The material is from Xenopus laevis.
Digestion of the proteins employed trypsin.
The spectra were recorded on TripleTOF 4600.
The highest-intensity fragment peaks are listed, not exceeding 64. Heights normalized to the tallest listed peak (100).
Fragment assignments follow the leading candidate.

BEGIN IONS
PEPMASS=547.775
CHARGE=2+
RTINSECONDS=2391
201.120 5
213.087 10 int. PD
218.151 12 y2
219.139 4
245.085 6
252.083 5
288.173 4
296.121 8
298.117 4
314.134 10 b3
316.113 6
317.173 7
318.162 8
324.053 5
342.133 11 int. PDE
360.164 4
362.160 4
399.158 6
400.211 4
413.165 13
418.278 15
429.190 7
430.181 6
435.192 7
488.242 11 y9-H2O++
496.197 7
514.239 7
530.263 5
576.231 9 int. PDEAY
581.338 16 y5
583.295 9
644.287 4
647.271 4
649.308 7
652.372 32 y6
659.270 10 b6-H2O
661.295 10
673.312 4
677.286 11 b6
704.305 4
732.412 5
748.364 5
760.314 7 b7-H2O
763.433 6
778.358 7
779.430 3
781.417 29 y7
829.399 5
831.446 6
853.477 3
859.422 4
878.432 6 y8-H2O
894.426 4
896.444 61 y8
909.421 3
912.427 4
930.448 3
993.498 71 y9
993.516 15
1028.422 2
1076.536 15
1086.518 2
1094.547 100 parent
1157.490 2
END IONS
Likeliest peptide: TPDEAYTVAK
Confidence in the match: 99%
Share of listed intensity explained: 59%
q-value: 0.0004
Protein's organism: Xenopus laevis